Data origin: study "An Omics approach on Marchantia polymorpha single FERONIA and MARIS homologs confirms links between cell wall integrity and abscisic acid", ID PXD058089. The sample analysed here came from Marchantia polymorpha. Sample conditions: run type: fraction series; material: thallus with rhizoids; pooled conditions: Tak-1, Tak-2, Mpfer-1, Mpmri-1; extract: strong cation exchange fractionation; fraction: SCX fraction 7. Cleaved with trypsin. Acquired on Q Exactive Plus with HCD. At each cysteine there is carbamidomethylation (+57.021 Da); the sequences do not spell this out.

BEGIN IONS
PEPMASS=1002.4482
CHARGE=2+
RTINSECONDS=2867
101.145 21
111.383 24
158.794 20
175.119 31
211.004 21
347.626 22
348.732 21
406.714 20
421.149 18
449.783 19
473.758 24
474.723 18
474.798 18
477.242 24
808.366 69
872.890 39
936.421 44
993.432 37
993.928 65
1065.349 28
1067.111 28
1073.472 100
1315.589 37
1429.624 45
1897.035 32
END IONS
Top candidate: VCESVNEIHQAEMSGASR, fairly high, 90%
Modified residues: only the fixed ones
Molecular formula: C79H130N26O31S2
Calculated monoisotopic mass: 2002.8837 Da
Precursor error: -0.9 ppm
Backbone bonds with an ion: 8 of 17
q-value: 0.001
Residues whose order the peaks leave open: V1-C2, E3-V5, E7-I8, A11-M13, S14-S17
Identified fragments: 175.119 y1+, 477.242 y5+, 808.366 y8+, 872.890 y16++, 936.421 y9+, 993.432 parent-H2O++, 993.928 parent-NH3++, 1073.472 y10+, 1315.589 y12+, 1429.624 y13+